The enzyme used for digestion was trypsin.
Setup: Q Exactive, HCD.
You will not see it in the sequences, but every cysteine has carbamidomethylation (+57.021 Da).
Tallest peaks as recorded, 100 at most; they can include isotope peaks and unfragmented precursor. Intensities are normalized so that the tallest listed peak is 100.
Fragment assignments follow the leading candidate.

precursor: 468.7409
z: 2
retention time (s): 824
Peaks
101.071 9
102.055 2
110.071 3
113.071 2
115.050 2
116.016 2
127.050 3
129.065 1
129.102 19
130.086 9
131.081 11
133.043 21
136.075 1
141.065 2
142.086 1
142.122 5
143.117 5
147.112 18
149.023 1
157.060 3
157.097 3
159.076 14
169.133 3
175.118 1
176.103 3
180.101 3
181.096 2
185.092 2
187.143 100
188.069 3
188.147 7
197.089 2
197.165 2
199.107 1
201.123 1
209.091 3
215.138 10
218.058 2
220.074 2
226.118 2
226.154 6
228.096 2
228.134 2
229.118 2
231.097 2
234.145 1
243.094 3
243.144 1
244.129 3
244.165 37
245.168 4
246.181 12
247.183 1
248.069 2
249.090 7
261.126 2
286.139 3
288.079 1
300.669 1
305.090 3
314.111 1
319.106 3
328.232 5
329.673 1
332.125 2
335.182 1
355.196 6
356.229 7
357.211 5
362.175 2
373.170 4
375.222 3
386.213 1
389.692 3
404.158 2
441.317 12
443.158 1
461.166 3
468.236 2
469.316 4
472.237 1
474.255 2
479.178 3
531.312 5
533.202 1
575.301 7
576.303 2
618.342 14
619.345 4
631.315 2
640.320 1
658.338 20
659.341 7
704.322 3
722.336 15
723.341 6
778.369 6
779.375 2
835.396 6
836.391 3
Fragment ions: 147.112: y1; 244.165: y2; 474.255: y4; 575.301: y5; 722.336: y6; 215.138: b2; 362.175: b3; 129.102: y1-H2O; 130.086: y1-NH3; 226.154: y2-H2O; 355.196: y3-H2O; 229.118: y4-NH3++; 658.338: y6-CH4SO; 704.322: y6-H2O; 187.143: a2; 479.178: internal M[+15.9949]TTE; 102.055: immonium E; 188.147: a2 13C; 245.168: y2 13C; 576.303: y5 13C; 659.341: y6-CH4SO 13C; 723.341: y6 13C
Ranking:
1. TIM[+15.9949]TTEPK: 99%
Mods: oxidation on M3; Chemical formula: C39H69N9O15S; Precursor error: +4.1 ppm; Observed mass: 935.467 Da